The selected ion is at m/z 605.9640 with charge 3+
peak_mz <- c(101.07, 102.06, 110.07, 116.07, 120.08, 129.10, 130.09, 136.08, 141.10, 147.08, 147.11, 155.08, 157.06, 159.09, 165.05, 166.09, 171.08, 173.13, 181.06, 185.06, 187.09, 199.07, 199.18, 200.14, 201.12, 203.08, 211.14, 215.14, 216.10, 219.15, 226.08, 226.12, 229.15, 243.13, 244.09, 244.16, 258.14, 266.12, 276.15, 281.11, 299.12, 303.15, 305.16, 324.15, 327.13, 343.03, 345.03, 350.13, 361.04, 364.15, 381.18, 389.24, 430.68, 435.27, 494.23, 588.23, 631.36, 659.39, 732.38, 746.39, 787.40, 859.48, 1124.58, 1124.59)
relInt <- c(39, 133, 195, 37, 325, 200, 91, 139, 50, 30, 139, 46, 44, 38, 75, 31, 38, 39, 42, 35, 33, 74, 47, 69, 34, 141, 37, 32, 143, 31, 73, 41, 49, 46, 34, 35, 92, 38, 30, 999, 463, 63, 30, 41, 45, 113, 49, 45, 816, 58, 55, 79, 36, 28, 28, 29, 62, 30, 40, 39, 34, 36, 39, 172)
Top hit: NESDFVHQLDLELEK
Estimated confidence: high, 99%
Close rivals: none
Chemical formula: C79H122N20O29
Theoretical neutral mass: 1814.8687 Da
Precursor error: +0.8 ppm
Share of listed intensity explained: 31%
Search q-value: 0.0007
Observed mass: 1814.870 Da
Peak assignments: 147.11 [y1], 276.15 [y2], 389.24 [y3], 631.36 [y5], 746.39 [y6], 859.48 [y7], 1124.59 [y9], 244.09 [b2], 129.10 [y1-18], 130.09 [y1-17], 258.14 [y2-18], 226.08 [b2-18], 216.10 [a2], 350.13 [SDF internal], 494.23 [HQLD internal], 101.07 [immonium Q], 102.06 [immonium E], 110.07 [immonium H], 120.08 [immonium F]

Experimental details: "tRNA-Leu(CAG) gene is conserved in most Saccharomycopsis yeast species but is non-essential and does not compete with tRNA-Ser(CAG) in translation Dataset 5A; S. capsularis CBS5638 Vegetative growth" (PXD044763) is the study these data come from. The analysed material came from Saccharomycopsis capsularis. Recorded for this sample: strain: CBS5638; material: cells; time: 3 days (vegetative growth); medium: YPD agar. Proteins were subjected to digestion with trypsin. Source instrument: Q Exactive. Processing: isotope clusters collapsed and converted to charge 1; other peaks left as measured.